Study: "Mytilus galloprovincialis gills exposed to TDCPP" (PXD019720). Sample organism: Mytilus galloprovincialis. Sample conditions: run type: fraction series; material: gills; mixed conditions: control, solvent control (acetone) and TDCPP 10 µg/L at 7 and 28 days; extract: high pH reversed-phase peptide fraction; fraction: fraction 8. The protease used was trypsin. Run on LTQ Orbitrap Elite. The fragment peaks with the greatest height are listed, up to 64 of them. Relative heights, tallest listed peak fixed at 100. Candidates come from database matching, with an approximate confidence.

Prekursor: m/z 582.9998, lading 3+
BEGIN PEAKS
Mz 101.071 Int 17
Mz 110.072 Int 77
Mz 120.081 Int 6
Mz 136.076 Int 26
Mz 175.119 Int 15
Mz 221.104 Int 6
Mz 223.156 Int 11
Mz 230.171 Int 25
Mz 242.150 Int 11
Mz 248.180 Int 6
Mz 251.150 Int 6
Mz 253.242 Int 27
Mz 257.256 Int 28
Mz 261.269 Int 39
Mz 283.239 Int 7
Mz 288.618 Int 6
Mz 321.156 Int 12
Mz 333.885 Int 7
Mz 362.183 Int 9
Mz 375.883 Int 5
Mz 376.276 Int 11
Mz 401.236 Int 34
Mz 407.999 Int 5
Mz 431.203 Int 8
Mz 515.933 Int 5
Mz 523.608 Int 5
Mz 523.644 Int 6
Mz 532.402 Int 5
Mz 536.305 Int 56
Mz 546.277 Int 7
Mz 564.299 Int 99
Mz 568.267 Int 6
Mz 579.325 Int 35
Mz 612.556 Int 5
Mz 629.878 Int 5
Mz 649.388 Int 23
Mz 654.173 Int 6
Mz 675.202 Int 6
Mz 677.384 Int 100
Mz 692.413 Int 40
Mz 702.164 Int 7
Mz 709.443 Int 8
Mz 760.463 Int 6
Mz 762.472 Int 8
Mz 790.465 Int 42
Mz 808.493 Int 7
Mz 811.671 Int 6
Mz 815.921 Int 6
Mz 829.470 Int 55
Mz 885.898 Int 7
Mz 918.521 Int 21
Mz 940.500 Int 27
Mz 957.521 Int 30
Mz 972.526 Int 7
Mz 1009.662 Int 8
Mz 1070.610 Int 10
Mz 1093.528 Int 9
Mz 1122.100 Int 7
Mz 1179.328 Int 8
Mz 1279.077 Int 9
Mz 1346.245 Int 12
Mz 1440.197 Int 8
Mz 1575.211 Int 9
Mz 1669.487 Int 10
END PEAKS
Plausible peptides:
1) [TMT6plex]-GNYLLQHLLQYR (99%)
Mods: a TMT 6/10/11-plex tag on the N-terminus; Molecular formula: C78[13C]4H128N21[15N]O20; Matched intensity: 68%; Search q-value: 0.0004; Observed mass: 1745.978 Da; Stretches of unproven order: G1-N2, L9-Y11
Peak identities:
BEGIN PEAKS
Mz 101.071 Int 17 "imm(Q)"
Mz 110.072 Int 77 "imm(H)"
Mz 120.081 Int 6 "n/a"
Mz 136.076 Int 26 "imm(Y)"
Mz 175.119 Int 15 "y1+"
Mz 221.104 Int 6 "n/a"
Mz 223.156 Int 11 "int HL-CO"
Mz 230.171 Int 25 "intact tag"
Mz 242.150 Int 11 "int LQ"
Mz 248.180 Int 6 "n/a"
Mz 251.150 Int 6 "int HL"
Mz 253.242 Int 27 "n/a"
Mz 257.256 Int 28 "n/a"
Mz 261.269 Int 39 "n/a"
Mz 283.239 Int 7 "n/a"
Mz 288.618 Int 6 "n/a"
Mz 321.156 Int 12 "y2-NH3+"
Mz 333.885 Int 7 "n/a"
Mz 362.183 Int 9 "n/a"
Mz 375.883 Int 5 "n/a"
Mz 376.276 Int 11 "n/a"
Mz 401.236 Int 34 "b2+"
Mz 407.999 Int 5 "n/a"
Mz 431.203 Int 8 "n/a"
Mz 515.933 Int 5 "n/a"
Mz 523.608 Int 5 "n/a"
Mz 523.644 Int 6 "n/a"
Mz 532.402 Int 5 "n/a"
Mz 536.305 Int 56 "a3+"
Mz 546.277 Int 7 "n/a"
Mz 564.299 Int 99 "b3+"
Mz 568.267 Int 6 "n/a"
Mz 579.325 Int 35 "y4+"
Mz 612.556 Int 5 "n/a"
Mz 629.878 Int 5 "n/a"
Mz 649.388 Int 23 "a4+"
Mz 654.173 Int 6 "n/a"
Mz 675.202 Int 6 "n/a"
Mz 677.384 Int 100 "b4+"
Mz 692.413 Int 40 "y5+"
Mz 702.164 Int 7 "n/a"
Mz 709.443 Int 8 "n/a"
Mz 760.463 Int 6 "n/a"
Mz 762.472 Int 8 "a5+"
Mz 790.465 Int 42 "b5+"
Mz 808.493 Int 7 "n/a"
Mz 811.671 Int 6 "n/a"
Mz 815.921 Int 6 "n/a"
Mz 829.470 Int 55 "y6+"
Mz 885.898 Int 7 "n/a"
Mz 918.521 Int 21 "b6+"
Mz 940.500 Int 27 "y7-NH3+"
Mz 957.521 Int 30 "y7+"
Mz 972.526 Int 7 "n/a"
Mz 1009.662 Int 8 "n/a"
Mz 1070.610 Int 10 "y8+"
Mz 1093.528 Int 9 "n/a"
Mz 1122.100 Int 7 "n/a"
Mz 1179.328 Int 8 "n/a"
Mz 1279.077 Int 9 "n/a"
Mz 1346.245 Int 12 "n/a"
Mz 1440.197 Int 8 "n/a"
Mz 1575.211 Int 9 "n/a"
Mz 1669.487 Int 10 "n/a"
END PEAKS